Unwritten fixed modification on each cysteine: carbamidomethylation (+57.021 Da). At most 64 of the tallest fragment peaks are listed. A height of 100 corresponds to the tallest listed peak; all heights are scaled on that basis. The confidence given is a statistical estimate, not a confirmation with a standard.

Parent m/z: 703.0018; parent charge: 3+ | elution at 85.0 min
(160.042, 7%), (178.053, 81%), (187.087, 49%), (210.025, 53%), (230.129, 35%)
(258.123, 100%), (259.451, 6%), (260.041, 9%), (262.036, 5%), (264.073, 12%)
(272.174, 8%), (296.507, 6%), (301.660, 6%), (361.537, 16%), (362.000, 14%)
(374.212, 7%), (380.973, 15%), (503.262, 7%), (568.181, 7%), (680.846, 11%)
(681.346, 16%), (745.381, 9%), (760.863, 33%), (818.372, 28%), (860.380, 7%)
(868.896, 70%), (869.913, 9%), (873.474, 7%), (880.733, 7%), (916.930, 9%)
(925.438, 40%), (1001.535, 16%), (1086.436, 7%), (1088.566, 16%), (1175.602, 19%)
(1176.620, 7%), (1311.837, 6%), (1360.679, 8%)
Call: AWITDCGQSSGAKLEEAQR (very high)
Modified residues: only the fixed ones | Formula: C87H139N27O32S | Bond coverage: 12 of 18 | Precursor neutral mass: 2105.984 Da | Residues whose order the peaks leave open: A1-W2, G7-Q8, G11-A12, L14-E15, A17-R19
Peaks accounted for:
  230.129 a2
  258.123 b2
  374.212 y3
  503.262 y4
  680.846 y13^2+
  681.346 y13^2+ 13C
  745.381 y6
  760.863 y14^2+
  818.372 y15^2+
  860.380 y16-NH3^2+
  868.896 y16^2+
  873.474 y7
  916.930 y17-NH3^2+
  925.438 y17^2+
  1001.535 y9
  1088.566 y10
  1175.602 y11
  1360.679 y13

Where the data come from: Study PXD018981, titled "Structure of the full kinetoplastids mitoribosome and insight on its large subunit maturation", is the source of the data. The study's record names Leishmania tarentolae and Trypanosoma cruzi cruzi. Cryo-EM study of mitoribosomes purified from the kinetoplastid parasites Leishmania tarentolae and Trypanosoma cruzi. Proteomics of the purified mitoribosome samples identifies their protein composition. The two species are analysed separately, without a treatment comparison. Digested with trypsin. MS/MS acquired on Q Exactive.